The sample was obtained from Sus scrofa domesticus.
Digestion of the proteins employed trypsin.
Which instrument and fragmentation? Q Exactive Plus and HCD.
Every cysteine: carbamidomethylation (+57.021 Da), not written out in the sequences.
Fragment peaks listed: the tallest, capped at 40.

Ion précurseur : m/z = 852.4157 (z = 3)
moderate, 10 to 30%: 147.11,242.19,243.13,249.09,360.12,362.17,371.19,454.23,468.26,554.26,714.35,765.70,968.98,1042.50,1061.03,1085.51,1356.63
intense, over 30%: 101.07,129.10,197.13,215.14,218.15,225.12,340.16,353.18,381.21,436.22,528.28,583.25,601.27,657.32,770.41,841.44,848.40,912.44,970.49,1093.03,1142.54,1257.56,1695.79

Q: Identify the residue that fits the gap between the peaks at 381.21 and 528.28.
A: The difference is 147.07, which corresponds to phenylalanine (F), residue mass 147.07.

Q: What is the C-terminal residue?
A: Lysine [K].

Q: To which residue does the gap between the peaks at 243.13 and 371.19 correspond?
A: gap=128.06; residue=glutamine (Q); residue mass=128.06

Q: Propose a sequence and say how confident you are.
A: ELQTM(ox)LKPGGQVDGDEALEFYAK [0.99]

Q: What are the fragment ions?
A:
101.07	immonium Q
129.10	y1-H2O+
147.11	y1+
215.14	a2+
218.15	y2+
225.12	b2-H2O+
242.19	internal LK
243.13	b2+
249.09	internal TM(ox)
340.16	internal PGGQ
353.18	b3-H2O+
362.17	internal TM(ox)L
371.19	b3+
381.21	y3+
454.23	b4-H2O+
528.28	y4+
554.26	internal PGGQVD
601.27	b5-H2O+
657.32	y5+
714.35	b6-H2O+
770.41	y6+
841.44	y7+
848.40	y16++
912.44	y17++
968.98	y18++
970.49	y8+
1042.50	y19++
1061.03	y20-CH4SO++
1085.51	y9+
1093.03	y20++
1142.54	y10+
1257.56	y11+
1356.63	y12+
1695.79	y16+

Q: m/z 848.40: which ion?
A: Ion y16++ is the peak at m/z 848.40: the last 16 residues (PGGQVDGDEALEFYAK), charge 2+.

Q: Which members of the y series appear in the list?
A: y1, y2, y3, y4, y5, y6, y7, y8, y9, y10, y11, y12, y16, y17, y18, y19 and y20.

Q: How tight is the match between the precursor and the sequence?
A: theoretical_mz=852.4160; error=-0.3 ppm.